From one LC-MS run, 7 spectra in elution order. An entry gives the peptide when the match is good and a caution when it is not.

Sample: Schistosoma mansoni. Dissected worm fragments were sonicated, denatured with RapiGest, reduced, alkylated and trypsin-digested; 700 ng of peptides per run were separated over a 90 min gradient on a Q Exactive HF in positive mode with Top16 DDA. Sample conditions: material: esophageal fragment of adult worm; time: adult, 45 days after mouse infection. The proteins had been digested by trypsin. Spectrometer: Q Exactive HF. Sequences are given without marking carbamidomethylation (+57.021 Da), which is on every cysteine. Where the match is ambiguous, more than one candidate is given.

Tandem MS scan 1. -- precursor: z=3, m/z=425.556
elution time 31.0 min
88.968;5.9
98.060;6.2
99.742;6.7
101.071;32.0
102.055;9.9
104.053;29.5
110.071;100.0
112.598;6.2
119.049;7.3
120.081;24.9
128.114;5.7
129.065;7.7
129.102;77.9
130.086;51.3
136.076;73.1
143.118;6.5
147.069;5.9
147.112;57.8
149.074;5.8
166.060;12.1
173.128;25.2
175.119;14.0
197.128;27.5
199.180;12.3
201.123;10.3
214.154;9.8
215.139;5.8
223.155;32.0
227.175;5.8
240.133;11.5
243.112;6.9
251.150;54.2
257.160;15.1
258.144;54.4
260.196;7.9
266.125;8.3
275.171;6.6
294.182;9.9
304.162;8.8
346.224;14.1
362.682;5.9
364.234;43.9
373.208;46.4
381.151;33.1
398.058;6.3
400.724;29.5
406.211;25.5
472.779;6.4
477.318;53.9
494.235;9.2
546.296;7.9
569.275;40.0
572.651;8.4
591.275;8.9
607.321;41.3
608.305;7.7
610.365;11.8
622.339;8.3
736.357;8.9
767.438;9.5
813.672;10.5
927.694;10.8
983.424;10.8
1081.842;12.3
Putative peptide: LIHQDVYMQK
Confidence: 99%
Lower-ranked matches: none
Elemental formula: C57H91N15O16S
Calculated monoisotopic mass: 1273.6489 Da
Backbone bonds with an ion: 7 of 9
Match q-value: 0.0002
Species: Schistosoma mansoni
Fragment annotation:
88.968;5.9 ?
98.060;6.2 ?
99.742;6.7 ?
101.071;32.0 Q immonium
102.055;9.9 ?
104.053;29.5 M immonium
110.071;100.0 H immonium
112.598;6.2 ?
119.049;7.3 ?
120.081;24.9 ?
128.114;5.7 ?
129.065;7.7 ?
129.102;77.9 y1-H2O
130.086;51.3 y1-NH3
136.076;73.1 Y immonium
143.118;6.5 ?
147.069;5.9 ?
147.112;57.8 y1
149.074;5.8 ?
166.060;12.1 ?
173.128;25.2 ?
175.119;14.0 ?
197.128;27.5 ?
199.180;12.3 a2
201.123;10.3 ?
214.154;9.8 ?
215.139;5.8 ?
223.155;32.0 internal IH-CO
227.175;5.8 b2
240.133;11.5 ?
243.112;6.9 ?
251.150;54.2 internal IH
257.160;15.1 y2-H2O
258.144;54.4 y2-NH3
260.196;7.9 ?
266.125;8.3 internal HQ
275.171;6.6 y2
294.182;9.9 ?
304.162;8.8 b5^2
346.224;14.1 b3-H2O
362.682;5.9 ?
364.234;43.9 b3
373.208;46.4 ?
381.151;33.1 internal HQD
398.058;6.3 ?
400.724;29.5 ?
406.211;25.5 y3
472.779;6.4 ?
477.318;53.9 ?
494.235;9.2 internal IHQD
546.296;7.9 ?
569.275;40.0 y4
572.651;8.4 ?
591.275;8.9 ?
607.321;41.3 b5
608.305;7.7 ?
610.365;11.8 ?
622.339;8.3 ?
736.357;8.9 ?
767.438;9.5 ?
813.672;10.5 ?
927.694;10.8 ?
983.424;10.8 ?
1081.842;12.3 ?

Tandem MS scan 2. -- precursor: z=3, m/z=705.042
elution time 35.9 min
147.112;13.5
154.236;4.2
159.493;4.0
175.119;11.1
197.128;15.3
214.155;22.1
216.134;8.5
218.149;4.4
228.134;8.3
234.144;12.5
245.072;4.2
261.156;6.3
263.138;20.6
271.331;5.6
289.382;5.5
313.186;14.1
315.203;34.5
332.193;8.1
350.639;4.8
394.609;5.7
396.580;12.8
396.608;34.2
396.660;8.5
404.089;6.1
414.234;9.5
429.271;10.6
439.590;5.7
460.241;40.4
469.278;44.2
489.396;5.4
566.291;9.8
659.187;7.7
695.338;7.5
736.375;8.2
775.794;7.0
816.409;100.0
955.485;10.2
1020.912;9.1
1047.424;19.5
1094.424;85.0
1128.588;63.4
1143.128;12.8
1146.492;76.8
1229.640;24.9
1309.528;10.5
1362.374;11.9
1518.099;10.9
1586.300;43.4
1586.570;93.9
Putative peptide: QLLNNSTITPSKPSATPESK
Confidence: 90%
Lower-ranked matches: none
Elemental formula: C90H153N25O33
Calculated monoisotopic mass: 2112.1063 Da
Backbone bonds with an ion: 7 of 19
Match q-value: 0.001
Species: Schistosoma mansoni
Fragment annotation:
147.112;13.5 y1
154.236;4.2 ?
159.493;4.0 ?
175.119;11.1 ?
197.128;15.3 ?
214.155;22.1 a2
216.134;8.5 y2-H2O
218.149;4.4 ?
228.134;8.3 ?
234.144;12.5 y2
245.072;4.2 ?
261.156;6.3 ?
263.138;20.6 ?
271.331;5.6 ?
289.382;5.5 ?
313.186;14.1 internal PSK
315.203;34.5 ?
332.193;8.1 ?
350.639;4.8 ?
394.609;5.7 ?
396.580;12.8 ?
396.608;34.2 ?
396.660;8.5 ?
404.089;6.1 ?
414.234;9.5 internal TPSK
429.271;10.6 ?
439.590;5.7 ?
460.241;40.4 y4
469.278;44.2 b4
489.396;5.4 ?
566.291;9.8 b5-NH3
659.187;7.7 ?
695.338;7.5 ?
736.375;8.2 ?
775.794;7.0 ?
816.409;100.0 y8
955.485;10.2 ?
1020.912;9.1 ?
1047.424;19.5 ?
1094.424;85.0 ?
1128.588;63.4 y11
1143.128;12.8 ?
1146.492;76.8 ?
1229.640;24.9 y12
1309.528;10.5 ?
1362.374;11.9 ?
1518.099;10.9 ?
1586.300;43.4 ?
1586.570;93.9 ?

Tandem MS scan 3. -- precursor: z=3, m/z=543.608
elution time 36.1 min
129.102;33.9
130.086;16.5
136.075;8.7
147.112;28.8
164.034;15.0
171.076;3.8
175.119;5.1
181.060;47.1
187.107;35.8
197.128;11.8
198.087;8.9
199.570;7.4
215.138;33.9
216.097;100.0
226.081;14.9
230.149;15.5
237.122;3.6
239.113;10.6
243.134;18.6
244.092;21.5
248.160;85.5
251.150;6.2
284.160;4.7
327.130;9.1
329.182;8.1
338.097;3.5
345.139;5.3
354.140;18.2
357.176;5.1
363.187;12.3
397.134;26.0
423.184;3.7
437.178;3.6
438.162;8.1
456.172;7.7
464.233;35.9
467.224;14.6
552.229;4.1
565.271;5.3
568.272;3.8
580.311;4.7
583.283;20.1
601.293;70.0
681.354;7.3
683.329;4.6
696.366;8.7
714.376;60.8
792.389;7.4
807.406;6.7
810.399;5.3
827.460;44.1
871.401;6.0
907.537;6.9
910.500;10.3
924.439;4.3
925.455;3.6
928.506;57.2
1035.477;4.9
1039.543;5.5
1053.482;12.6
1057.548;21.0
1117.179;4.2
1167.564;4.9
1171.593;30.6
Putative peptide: SQLENETLLHTDTK
Confidence: 99%
Lower-ranked matches: none
Elemental formula: C68H113N19O27
Calculated monoisotopic mass: 1627.8053 Da
Backbone bonds with an ion: 12 of 13
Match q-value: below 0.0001
Species: Schistosoma mansoni
Fragment annotation:
129.102;33.9 y1-H2O
130.086;16.5 y1-NH3
136.075;8.7 ?
147.112;28.8 y1
164.034;15.0 ?
171.076;3.8 ?
175.119;5.1 ?
181.060;47.1 ?
187.107;35.8 ?
197.128;11.8 internal TL-H2O
198.087;8.9 b2-H2O
199.570;7.4 ?
215.138;33.9 internal TL
216.097;100.0 b2
226.081;14.9 internal EN-H2O
230.149;15.5 y2-H2O
237.122;3.6 ?
239.113;10.6 internal HT
243.134;18.6 internal LE
244.092;21.5 internal EN
248.160;85.5 y2
251.150;6.2 internal LH
284.160;4.7 ?
327.130;9.1 internal NET-H2O
329.182;8.1 b3
338.097;3.5 ?
345.139;5.3 internal NET
354.140;18.2 internal HTD
357.176;5.1 internal LEN
363.187;12.3 y3
397.134;26.0 ?
423.184;3.7 ?
437.178;3.6 ?
438.162;8.1 ?
456.172;7.7 ?
464.233;35.9 y4
467.224;14.6 internal LHTD
552.229;4.1 ?
565.271;5.3 ?
568.272;3.8 ?
580.311;4.7 ?
583.283;20.1 y5-H2O
601.293;70.0 y5
681.354;7.3 ?
683.329;4.6 ?
696.366;8.7 y6-H2O
714.376;60.8 y6
792.389;7.4 ?
807.406;6.7 ?
810.399;5.3 ?
827.460;44.1 y7
871.401;6.0 ?
907.537;6.9 ?
910.500;10.3 y8-H2O
924.439;4.3 ?
925.455;3.6 ?
928.506;57.2 y8
1035.477;4.9 ?
1039.543;5.5 y9-H2O
1053.482;12.6 ?
1057.548;21.0 y9
1117.179;4.2 ?
1167.564;4.9 ?
1171.593;30.6 y10

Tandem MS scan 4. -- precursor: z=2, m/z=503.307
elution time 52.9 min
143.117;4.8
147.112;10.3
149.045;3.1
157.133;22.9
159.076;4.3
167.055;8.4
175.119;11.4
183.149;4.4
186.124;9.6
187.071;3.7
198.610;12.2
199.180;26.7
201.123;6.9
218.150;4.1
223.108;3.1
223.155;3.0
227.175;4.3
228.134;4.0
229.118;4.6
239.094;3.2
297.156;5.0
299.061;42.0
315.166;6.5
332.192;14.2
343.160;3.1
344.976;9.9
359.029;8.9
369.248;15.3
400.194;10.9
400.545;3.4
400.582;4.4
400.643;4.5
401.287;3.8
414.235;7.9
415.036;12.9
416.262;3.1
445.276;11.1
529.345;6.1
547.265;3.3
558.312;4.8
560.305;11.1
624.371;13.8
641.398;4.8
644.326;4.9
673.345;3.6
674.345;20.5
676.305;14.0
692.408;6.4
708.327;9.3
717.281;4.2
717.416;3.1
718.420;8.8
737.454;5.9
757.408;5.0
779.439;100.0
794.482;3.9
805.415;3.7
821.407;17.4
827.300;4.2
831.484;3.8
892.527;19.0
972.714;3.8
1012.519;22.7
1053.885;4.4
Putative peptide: ILSYIQLR
Confidence: 99%
Lower-ranked matches: none
Elemental formula: C47H80N12O12
Calculated monoisotopic mass: 1004.6019 Da
Backbone bonds with an ion: 7 of 7
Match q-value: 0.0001
Fragment annotation:
143.117;4.8 ?
147.112;10.3 ?
149.045;3.1 ?
157.133;22.9 ?
159.076;4.3 ?
167.055;8.4 ?
175.119;11.4 y1
183.149;4.4 ?
186.124;9.6 ?
187.071;3.7 ?
198.610;12.2 ?
199.180;26.7 a2
201.123;6.9 ?
218.150;4.1 ?
223.108;3.1 ?
223.155;3.0 ?
227.175;4.3 b2
228.134;4.0 ?
229.118;4.6 ?
239.094;3.2 ?
297.156;5.0 ?
299.061;42.0 ?
315.166;6.5 ?
332.192;14.2 ?
343.160;3.1 ?
344.976;9.9 ?
359.029;8.9 ?
369.248;15.3 ?
400.194;10.9 ?
400.545;3.4 ?
400.582;4.4 ?
400.643;4.5 ?
401.287;3.8 ?
414.235;7.9 ?
415.036;12.9 ?
416.262;3.1 y3
445.276;11.1 ?
529.345;6.1 y4
547.265;3.3 ?
558.312;4.8 ?
560.305;11.1 ?
624.371;13.8 ?
641.398;4.8 ?
644.326;4.9 ?
673.345;3.6 ?
674.345;20.5 ?
676.305;14.0 ?
692.408;6.4 y5
708.327;9.3 ?
717.281;4.2 ?
717.416;3.1 ?
718.420;8.8 b6
737.454;5.9 ?
757.408;5.0 ?
779.439;100.0 y6
794.482;3.9 ?
805.415;3.7 ?
821.407;17.4 ?
827.300;4.2 ?
831.484;3.8 ?
892.527;19.0 y7
972.714;3.8 ?
1012.519;22.7 ?
1053.885;4.4 ?

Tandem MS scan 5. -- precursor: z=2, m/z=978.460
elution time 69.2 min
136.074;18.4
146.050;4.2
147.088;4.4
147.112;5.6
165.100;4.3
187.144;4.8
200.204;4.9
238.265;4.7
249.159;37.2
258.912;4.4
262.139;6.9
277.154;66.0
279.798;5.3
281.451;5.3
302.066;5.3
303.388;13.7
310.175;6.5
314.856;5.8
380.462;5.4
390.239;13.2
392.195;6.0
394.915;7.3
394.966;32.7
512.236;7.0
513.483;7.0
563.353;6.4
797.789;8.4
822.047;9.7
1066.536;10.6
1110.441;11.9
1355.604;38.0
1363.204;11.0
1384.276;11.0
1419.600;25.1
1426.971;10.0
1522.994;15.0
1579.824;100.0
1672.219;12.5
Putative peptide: LYIFPDSGAM(ox)GYLSDYK
Confidence: 90%
Lower-ranked matches: none
Elemental formula: C91H130N18O28S
Calculated monoisotopic mass: 1954.9023 Da
Backbone bonds with an ion: 6 of 16
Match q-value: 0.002
Species: Schistosoma mansoni
Fragment annotation:
136.074;18.4 Y immonium
146.050;4.2 ?
147.088;4.4 ?
147.112;5.6 y1
165.100;4.3 ?
187.144;4.8 ?
200.204;4.9 ?
238.265;4.7 ?
249.159;37.2 a2
258.912;4.4 ?
262.139;6.9 ?
277.154;66.0 b2
279.798;5.3 ?
281.451;5.3 ?
302.066;5.3 ?
303.388;13.7 ?
310.175;6.5 y2
314.856;5.8 ?
380.462;5.4 ?
390.239;13.2 b3
392.195;6.0 ?
394.915;7.3 ?
394.966;32.7 ?
512.236;7.0 y4
513.483;7.0 ?
563.353;6.4 ?
797.789;8.4 ?
822.047;9.7 ?
1066.536;10.6 ?
1110.441;11.9 ?
1355.604;38.0 y13-CH4SO
1363.204;11.0 ?
1384.276;11.0 ?
1419.600;25.1 y13
1426.971;10.0 ?
1522.994;15.0 ?
1579.824;100.0 ?
1672.219;12.5 ?

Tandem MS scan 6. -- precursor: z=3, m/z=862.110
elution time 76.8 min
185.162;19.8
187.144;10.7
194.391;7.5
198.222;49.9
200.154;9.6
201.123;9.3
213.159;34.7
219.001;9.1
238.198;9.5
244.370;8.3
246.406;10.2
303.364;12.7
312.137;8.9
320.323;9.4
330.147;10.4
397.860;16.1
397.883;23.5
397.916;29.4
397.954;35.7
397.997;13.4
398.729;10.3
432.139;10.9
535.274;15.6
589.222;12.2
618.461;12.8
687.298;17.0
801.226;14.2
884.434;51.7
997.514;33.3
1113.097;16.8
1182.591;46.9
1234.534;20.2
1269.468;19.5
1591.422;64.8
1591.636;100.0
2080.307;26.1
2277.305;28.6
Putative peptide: VILPMTVEEYQVGQLYSVAETSK
Confidence: 60%
Lower-ranked matches: none
Fragment annotation:
185.162;19.8 a2
187.144;10.7 ?
194.391;7.5 ?
198.222;49.9 ?
200.154;9.6 ?
201.123;9.3 ?
213.159;34.7 b2
219.001;9.1 ?
238.198;9.5 ?
244.370;8.3 ?
246.406;10.2 ?
303.364;12.7 ?
312.137;8.9 internal PMT-H2O
320.323;9.4 ?
330.147;10.4 internal PMT
397.860;16.1 ?
397.883;23.5 ?
397.916;29.4 ?
397.954;35.7 ?
397.997;13.4 ?
398.729;10.3 ?
432.139;10.9 ?
535.274;15.6 y5
589.222;12.2 ?
618.461;12.8 ?
687.298;17.0 internal PMTVEE
801.226;14.2 ?
884.434;51.7 y8
997.514;33.3 y9
1113.097;16.8 ?
1182.591;46.9 y11
1234.534;20.2 ?
1269.468;19.5 ?
1591.422;64.8 ?
1591.636;100.0 ?
2080.307;26.1 ?
2277.305;28.6 ?

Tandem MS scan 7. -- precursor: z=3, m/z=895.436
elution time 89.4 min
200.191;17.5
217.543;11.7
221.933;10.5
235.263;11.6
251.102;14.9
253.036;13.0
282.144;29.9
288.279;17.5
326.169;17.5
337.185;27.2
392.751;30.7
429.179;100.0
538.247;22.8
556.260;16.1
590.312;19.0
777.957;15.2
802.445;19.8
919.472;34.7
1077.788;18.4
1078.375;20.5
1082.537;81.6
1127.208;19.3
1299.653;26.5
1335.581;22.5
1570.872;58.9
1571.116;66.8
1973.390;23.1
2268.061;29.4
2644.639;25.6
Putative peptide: (pyro)-QVAM(ox)YPVETEITQLYTLDDSQLK
Confidence: 60%
Lower-ranked matches: none
Fragment annotation:
200.191;17.5 ?
217.543;11.7 ?
221.933;10.5 ?
235.263;11.6 ?
251.102;14.9 ?
253.036;13.0 ?
282.144;29.9 b3
288.279;17.5 ?
326.169;17.5 internal PVE
337.185;27.2 ?
392.751;30.7 ?
429.179;100.0 b4
538.247;22.8 ?
556.260;16.1 internal PVETE
590.312;19.0 y5
777.957;15.2 ?
802.445;19.8 ?
919.472;34.7 y8
1077.788;18.4 ?
1078.375;20.5 ?
1082.537;81.6 y9
1127.208;19.3 ?
1299.653;26.5 ?
1335.581;22.5 ?
1570.872;58.9 ?
1571.116;66.8 ?
1973.390;23.1 ?
2268.061;29.4 ?
2644.639;25.6 ?